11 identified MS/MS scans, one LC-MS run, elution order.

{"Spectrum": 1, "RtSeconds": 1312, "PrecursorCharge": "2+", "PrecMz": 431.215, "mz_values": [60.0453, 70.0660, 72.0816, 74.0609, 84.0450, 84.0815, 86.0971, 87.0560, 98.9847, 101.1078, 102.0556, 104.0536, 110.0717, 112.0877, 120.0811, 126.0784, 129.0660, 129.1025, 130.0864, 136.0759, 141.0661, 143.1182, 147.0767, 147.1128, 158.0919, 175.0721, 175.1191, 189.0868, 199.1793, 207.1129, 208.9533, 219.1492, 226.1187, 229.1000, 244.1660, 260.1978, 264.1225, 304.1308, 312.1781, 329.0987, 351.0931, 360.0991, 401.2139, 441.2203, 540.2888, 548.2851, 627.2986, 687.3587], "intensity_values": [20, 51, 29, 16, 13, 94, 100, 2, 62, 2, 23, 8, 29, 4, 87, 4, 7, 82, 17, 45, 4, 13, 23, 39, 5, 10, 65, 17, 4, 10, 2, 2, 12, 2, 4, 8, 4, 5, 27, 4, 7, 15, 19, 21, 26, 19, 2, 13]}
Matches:
- SSFVEHR	0.99
PTMs: none
Share of listed intensity explained: 37%
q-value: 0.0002
Matched peaks:
ion	m/z
y(1)	175.1191
y(2)	312.1781
y(3)	441.2203
y(4)	540.2888
y(5)	687.3587
b(2)	175.0721
y(1)-NH3	158.0919
b(3)-H2O	304.1308
a(1)	60.0453
a(2)	147.0767
immonium V	72.0816
immonium E-H2O	84.0450
immonium E	102.0556
immonium H	110.0717
immonium R-NH3	112.0877
immonium F	120.0811

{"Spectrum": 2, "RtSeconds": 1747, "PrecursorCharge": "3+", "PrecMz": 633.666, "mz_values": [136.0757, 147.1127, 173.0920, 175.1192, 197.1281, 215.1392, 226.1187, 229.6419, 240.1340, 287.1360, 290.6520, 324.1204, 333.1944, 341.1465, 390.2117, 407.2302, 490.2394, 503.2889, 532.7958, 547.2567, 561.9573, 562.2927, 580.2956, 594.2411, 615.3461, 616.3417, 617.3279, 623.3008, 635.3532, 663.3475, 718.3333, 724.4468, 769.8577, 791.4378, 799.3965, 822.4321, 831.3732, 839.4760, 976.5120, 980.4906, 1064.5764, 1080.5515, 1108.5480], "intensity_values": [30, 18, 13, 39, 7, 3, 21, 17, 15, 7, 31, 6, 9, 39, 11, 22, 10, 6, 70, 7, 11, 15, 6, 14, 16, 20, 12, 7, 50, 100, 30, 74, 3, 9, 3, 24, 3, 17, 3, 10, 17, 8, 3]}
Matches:
- RTQHGLETGQKPVYER	0.90
PTMs: none
Share of listed intensity explained: 34%
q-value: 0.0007
Matched peaks:
ion	m/z
y(1)	175.1192
y(5)	663.3475
y(6)	791.4378
y(8)	976.5120
b(5)	580.2956
b(5)++	290.6520
b(7)	822.4321
b(9)	980.4906
b(10)	1108.5480
y(2)-NH3	287.1360
b(5)-H2O	562.2927
a(10)	1080.5515
immonium Y	136.0757

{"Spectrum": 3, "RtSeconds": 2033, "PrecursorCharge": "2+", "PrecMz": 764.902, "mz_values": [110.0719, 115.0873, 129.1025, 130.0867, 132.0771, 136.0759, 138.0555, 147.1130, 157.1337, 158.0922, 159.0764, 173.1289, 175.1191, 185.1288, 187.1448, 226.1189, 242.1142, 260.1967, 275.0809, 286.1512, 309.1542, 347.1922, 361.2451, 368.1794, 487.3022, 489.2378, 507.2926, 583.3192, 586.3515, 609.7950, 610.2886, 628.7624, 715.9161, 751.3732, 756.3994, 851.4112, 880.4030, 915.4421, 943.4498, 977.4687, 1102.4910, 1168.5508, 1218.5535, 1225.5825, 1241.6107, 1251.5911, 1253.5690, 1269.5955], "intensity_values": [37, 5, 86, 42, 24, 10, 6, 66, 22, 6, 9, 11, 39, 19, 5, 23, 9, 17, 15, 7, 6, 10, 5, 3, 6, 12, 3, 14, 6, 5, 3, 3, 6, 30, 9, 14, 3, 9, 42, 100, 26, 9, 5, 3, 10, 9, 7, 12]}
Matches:
- LADTDARAEPQTIK	0.90
PTMs: none
Share of listed intensity explained: 43%
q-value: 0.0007
Matched peaks:
ion	m/z
y(1)	147.1130
y(2)	260.1967
y(3)	361.2451
y(5)	586.3515
y(9)++	507.2926
b(2)	185.1288
b(9)	943.4498
b(11)	1168.5508
b(12)	1269.5955
y(1)-H2O	129.1025
y(1)-NH3	130.0867
b(12)-H2O	1251.5911
a(2)	157.1337
a(12)	1241.6107
prec-NH3++	756.3994

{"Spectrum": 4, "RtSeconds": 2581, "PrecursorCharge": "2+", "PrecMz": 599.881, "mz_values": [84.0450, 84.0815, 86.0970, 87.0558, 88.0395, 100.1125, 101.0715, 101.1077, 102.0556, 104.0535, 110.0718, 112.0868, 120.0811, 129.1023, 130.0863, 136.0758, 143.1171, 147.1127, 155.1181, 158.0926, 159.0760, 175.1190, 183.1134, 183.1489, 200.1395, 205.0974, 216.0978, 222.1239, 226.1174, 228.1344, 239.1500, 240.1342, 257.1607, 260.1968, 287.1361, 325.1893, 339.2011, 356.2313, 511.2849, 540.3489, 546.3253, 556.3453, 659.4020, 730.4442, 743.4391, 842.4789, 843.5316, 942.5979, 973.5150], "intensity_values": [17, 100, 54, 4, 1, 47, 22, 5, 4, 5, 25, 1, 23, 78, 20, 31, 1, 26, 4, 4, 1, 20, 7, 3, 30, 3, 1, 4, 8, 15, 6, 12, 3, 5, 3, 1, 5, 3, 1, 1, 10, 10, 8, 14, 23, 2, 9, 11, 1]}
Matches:
- KQVLALGTQIK	0.99
PTMs: none
Share of listed intensity explained: 59%
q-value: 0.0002
Organism: Arabidopsis thaliana
Matched peaks:
ion	m/z
y(1)	147.1127
y(2)	260.1968
y(5)	546.3253
y(6)	659.4020
y(7)	730.4442
y(8)	843.5316
y(9)	942.5979
b(2)	257.1607
b(3)	356.2313
b(5)	540.3489
y(1)-H2O	129.1023
y(1)-NH3	130.0863
b(2)-H2O	239.1500
b(2)-NH3	240.1342
b(3)-NH3	339.2011
a(1)	101.1077
int(GTQ)	287.1361
immonium Q-NH3	84.0450
immonium K-NH3	84.0815
immonium L/I	86.0970
immonium Q	101.0715

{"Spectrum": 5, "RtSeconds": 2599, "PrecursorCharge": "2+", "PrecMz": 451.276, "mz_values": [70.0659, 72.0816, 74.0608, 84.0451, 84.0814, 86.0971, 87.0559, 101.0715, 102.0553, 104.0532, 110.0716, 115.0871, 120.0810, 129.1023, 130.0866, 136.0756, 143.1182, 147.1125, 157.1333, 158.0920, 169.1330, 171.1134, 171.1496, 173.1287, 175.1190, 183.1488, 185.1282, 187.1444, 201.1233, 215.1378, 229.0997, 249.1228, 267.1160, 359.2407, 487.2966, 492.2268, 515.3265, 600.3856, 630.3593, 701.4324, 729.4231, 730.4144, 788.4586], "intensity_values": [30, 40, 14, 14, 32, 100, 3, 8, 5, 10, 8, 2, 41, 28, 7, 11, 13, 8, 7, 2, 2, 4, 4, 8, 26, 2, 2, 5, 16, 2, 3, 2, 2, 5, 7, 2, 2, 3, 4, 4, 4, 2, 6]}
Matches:
- LSTLQIAR	0.99
PTMs: none
Share of listed intensity explained: 43%
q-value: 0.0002
Matched peaks:
ion	m/z
y(1)	175.1190
y(3)	359.2407
y(4)	487.2966
y(5)	600.3856
y(6)	701.4324
y(7)	788.4586
b(2)	201.1233
y(1)-NH3	158.0920
a(2)	173.1287
immonium T	74.0608
immonium Q-NH3	84.0451
immonium L/I	86.0971
immonium Q	101.0715

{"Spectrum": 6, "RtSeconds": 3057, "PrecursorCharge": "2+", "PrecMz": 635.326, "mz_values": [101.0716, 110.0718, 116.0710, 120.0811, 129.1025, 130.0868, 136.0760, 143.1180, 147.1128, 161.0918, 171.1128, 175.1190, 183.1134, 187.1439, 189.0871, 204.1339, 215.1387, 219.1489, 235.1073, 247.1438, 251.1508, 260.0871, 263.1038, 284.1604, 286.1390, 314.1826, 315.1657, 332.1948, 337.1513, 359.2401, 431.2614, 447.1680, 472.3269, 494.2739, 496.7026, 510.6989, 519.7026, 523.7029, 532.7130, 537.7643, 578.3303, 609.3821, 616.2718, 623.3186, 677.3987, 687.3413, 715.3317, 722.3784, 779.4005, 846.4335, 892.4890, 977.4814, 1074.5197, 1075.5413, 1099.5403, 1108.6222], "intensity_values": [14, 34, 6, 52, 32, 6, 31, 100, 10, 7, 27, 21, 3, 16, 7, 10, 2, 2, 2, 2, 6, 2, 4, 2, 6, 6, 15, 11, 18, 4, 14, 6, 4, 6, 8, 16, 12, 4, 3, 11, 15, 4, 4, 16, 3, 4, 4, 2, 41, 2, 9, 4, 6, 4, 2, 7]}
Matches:
- AVDGSYVFVQGK	0.99
PTMs: none
Share of listed intensity explained: 54%
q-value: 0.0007
Matched peaks:
ion	m/z
y(1)	147.1128
y(2)	204.1339
y(3)	332.1948
y(4)	431.2614
y(5)	578.3303
y(6)	677.3987
y(10)	1099.5403
b(2)	171.1128
b(3)	286.1390
y(1)-H2O	129.1025
y(1)-NH3	130.0868
y(3)-H2O	314.1826
y(3)-NH3	315.1657
a(2)	143.1180
int(VF-CO)	219.1489
int(VF)	247.1438
int(DGS)	260.0871
immonium Q	101.0716
immonium F	120.0811
immonium Y	136.0760

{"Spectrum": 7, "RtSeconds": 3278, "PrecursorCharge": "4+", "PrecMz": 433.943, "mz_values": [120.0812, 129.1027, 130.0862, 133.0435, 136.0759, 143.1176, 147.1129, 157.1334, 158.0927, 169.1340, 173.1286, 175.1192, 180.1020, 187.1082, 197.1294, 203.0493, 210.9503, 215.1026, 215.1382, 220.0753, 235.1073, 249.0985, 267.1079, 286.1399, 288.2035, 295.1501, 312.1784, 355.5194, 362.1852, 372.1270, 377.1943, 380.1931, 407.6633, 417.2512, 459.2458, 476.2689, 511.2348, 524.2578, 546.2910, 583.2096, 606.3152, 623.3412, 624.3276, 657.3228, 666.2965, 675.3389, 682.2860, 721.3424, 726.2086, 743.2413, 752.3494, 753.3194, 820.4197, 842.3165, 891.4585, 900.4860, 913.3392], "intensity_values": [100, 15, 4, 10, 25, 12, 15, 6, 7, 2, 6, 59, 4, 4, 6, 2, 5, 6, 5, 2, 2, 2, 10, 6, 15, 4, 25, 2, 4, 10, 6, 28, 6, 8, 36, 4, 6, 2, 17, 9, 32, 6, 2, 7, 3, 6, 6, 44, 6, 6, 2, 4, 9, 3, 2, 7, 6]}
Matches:
- C[Carbamidomethyl]SGDHADVAVDFFHR	0.99
PTMs: carbamidomethylation on C1
Share of listed intensity explained: 58%
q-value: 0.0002
Matched peaks:
ion	m/z
y(1)	175.1192
y(2)	312.1784
y(3)	459.2458
y(4)	606.3152
y(5)	721.3424
y(6)	820.4197
y(7)	891.4585
y(11)++	657.3228
b(7)	743.2413
b(7)++	372.1270
b(8)	842.3165
b(9)	913.3392
y(1)-NH3	158.0927
y(2)-NH3	295.1501
a(1)	133.0435
a(2)	220.0753
int(DV-CO)	187.1082
int(DV)	215.1026
int(ADV)	286.1399
immonium F	120.0812

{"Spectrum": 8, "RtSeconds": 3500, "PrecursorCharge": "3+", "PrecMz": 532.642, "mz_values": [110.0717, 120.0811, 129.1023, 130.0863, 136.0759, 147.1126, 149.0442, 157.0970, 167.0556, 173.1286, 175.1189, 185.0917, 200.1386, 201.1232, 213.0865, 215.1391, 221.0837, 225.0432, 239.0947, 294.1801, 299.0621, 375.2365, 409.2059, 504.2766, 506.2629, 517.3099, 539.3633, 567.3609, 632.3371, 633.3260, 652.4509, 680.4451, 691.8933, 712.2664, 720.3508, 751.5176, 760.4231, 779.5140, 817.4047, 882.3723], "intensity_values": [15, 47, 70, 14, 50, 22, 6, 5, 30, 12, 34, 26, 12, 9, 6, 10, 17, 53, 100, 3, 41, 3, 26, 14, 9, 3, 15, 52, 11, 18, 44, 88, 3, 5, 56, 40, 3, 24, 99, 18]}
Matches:
- RPISLLVPSEETVR	0.99
PTMs: none
Share of listed intensity explained: 46%
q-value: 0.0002
Matched peaks:
ion	m/z
y(1)	175.1189
y(3)	375.2365
y(4)	504.2766
y(5)	633.3260
y(6)	720.3508
y(7)	817.4047
y(7)++	409.2059
b(5)	567.3609
b(6)	680.4451
b(7)	779.5140
a(5)	539.3633
a(6)	652.4509
a(7)	751.5176

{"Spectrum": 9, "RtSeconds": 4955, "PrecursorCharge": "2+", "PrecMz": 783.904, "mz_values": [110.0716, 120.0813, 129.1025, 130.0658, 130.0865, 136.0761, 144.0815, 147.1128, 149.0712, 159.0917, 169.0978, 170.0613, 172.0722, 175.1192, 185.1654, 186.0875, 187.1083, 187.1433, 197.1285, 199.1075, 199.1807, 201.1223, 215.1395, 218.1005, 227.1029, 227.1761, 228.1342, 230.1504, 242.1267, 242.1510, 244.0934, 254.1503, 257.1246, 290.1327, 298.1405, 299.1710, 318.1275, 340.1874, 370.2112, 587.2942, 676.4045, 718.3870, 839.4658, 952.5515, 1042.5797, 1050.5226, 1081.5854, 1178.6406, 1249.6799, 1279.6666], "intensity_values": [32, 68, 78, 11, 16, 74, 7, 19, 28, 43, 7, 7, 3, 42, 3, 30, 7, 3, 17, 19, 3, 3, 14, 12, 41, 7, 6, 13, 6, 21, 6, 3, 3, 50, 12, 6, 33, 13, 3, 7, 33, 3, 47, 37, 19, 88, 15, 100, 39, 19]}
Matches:
- WMAPELYSTVTLR	0.99
PTMs: none
Share of listed intensity explained: 55%
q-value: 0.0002
Matched peaks:
ion	m/z
y(1)	175.1192
y(6)	676.4045
y(7)	839.4658
y(8)	952.5515
y(9)	1081.5854
y(10)	1178.6406
y(11)	1249.6799
b(2)	318.1275
a(2)	290.1327
int(AP)	169.0978
int(TL-CO)	187.1433
int(TL-H2O)	197.1285
int(PE-CO)	199.1075
int(TV)	201.1223
int(TL)	215.1395
int(PE)	227.1029
int(APE)	298.1405
int(PEL)	340.1874
immonium Y	136.0761
immonium W	159.0917

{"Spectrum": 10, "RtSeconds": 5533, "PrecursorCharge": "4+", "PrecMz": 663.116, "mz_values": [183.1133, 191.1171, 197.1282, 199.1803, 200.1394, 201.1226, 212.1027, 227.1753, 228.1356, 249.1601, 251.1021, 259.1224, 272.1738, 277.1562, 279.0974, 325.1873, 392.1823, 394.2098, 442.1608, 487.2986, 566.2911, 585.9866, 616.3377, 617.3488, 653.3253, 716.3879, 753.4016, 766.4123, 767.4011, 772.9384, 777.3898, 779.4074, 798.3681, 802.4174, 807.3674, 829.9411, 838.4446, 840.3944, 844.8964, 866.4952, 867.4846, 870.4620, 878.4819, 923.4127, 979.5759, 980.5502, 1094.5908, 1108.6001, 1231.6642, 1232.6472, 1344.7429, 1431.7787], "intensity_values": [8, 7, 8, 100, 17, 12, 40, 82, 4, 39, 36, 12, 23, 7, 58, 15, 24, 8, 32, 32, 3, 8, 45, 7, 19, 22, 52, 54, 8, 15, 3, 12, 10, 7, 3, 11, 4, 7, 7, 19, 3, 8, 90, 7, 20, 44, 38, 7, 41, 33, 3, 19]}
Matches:
- LLIYDYLPNISLHDLLHESKPR	0.99
PTMs: none
Share of listed intensity explained: 76%
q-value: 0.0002
Matched peaks:
ion	m/z
y(2)	272.1738
y(4)	487.2986
y(5)	616.3377
y(6)	753.4016
y(7)	866.4952
y(8)	979.5759
y(9)	1094.5908
y(10)	1231.6642
y(11)	1344.7429
y(12)	1431.7787
y(12)++	716.3879
y(13)++	772.9384
y(14)++	829.9411
y(15)++	878.4819
y(15)+++	585.9866
b(2)	227.1753
a(2)	199.1803
int(IS-H2O)	183.1133
int(NI-CO)	200.1394
int(IS)	201.1226
int(PN)	212.1027
int(NI)	228.1356
int(IY-CO)	249.1601
int(YD-CO)	251.1021
int(IY)	277.1562
int(YD)	279.0974
int(LPN)	325.1873
int(IYD)	392.1823
int(YDY)	442.1608

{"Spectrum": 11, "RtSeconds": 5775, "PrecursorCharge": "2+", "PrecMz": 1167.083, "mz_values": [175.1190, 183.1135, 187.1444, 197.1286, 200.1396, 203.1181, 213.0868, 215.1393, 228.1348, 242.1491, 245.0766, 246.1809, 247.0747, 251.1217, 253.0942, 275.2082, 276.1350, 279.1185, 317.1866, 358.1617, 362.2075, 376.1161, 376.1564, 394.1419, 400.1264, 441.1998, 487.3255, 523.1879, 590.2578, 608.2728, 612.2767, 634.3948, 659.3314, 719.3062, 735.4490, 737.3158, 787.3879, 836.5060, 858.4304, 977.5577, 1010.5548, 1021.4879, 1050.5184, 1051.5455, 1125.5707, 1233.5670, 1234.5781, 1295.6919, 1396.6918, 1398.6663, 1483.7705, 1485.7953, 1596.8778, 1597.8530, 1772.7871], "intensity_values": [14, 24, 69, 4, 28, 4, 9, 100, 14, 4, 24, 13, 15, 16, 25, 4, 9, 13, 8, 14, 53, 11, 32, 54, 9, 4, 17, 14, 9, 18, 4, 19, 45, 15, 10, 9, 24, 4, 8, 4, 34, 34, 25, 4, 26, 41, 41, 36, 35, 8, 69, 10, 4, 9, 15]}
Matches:
- TLFMDEISTGLDSSTTFQIVK	0.99
PTMs: none
Share of listed intensity explained: 58%
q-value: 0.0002
Matched peaks:
ion	m/z
y(2)	246.1809
y(4)	487.3255
y(5)	634.3948
y(6)	735.4490
y(9)	1010.5548
y(10)	1125.5707
y(12)	1295.6919
y(14)	1483.7705
y(15)	1596.8778
b(2)	215.1393
b(3)	362.2075
b(5)	608.2728
b(6)	737.3158
b(2)-H2O	197.1286
b(5)-H2O	590.2578
b(6)-H2O	719.3062
a(2)	187.1444
int(QI)	242.1491
int(DE)	245.0766
int(MD)	247.0747
int(FM-CO)	251.1217
int(FQ)	276.1350
int(FM)	279.1185
int(DEI)	358.1617
int(MDE)	376.1161
int(FMD)	394.1419
int(FMDE)	523.1879

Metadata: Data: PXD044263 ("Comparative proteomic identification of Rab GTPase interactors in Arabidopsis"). The sample was sourced from Arabidopsis thaliana. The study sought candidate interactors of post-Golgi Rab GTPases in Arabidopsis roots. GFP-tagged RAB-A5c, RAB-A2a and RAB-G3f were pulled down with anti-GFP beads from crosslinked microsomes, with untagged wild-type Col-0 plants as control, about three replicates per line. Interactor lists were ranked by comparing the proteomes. Recorded for this sample: strain: Col-0; material: roots; treatment: naphthyl acetic acid; dose: 5 µM; time: 3 days after treatment (17 days growth); medium: 0.3x Murashige and Skoog, 1% sucrose, liquid; extract: anti-GFP co-immunoprecipitation of crosslinked microsomes. The protease here was trypsin. Note that the instrument was Q Exactive.